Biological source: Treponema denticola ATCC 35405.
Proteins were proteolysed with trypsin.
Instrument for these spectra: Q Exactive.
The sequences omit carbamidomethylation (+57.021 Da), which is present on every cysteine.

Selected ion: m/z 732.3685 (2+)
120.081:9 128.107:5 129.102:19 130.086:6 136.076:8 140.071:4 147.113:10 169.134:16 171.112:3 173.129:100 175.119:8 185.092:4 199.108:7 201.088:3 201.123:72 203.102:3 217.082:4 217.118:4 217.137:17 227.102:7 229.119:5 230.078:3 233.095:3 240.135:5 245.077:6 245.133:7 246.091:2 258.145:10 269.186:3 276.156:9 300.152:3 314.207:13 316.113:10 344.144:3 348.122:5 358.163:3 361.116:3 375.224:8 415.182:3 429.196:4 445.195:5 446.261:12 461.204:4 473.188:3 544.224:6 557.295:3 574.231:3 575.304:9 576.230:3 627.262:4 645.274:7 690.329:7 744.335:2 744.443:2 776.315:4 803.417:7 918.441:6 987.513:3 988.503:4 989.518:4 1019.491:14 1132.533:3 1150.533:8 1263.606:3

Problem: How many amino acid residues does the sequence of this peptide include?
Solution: A total of 13 residues.

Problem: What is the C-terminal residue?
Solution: That is lysine (K).

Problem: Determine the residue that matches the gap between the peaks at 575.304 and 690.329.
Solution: gap=115.025; residue=aspartate (D); residue mass=115.027

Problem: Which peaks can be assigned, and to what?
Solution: y1-H2O at 129.102, y1-NH3 at 130.086, y1 at 147.113, AV internal at 171.112, a2 at 173.129, EA internal at 201.088, b2 at 201.123, TD internal at 217.082, IM-CO internal at 217.137, DL internal at 229.119, MT internal at 233.095, DE internal at 245.077, IM internal at 245.133, y2-H2O at 258.145, y2 at 276.156, b3 at 314.207, DEA internal at 316.113, DLD internal at 344.144, MTD internal at 348.122, LDE internal at 358.163, y3 at 375.224, DEAV internal at 415.182, LDEA internal at 429.196, TDLD internal at 445.195, y4 at 446.261, IMTD internal at 461.204, DLDE internal at 473.188, y5-H2O at 557.295, y5 at 575.304, y6 at 690.329, y7 at 803.417, y8 at 918.441, y9 at 1019.491, y10 at 1150.533, y11 at 1263.606

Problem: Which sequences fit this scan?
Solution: TVIMTDLDEAVEK
Probability: 0.99
Next best: n/a

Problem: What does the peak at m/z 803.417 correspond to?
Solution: At m/z 803.417 the ion is y7, which denotes the last 7 residues (LDEAVEK), charge 1+.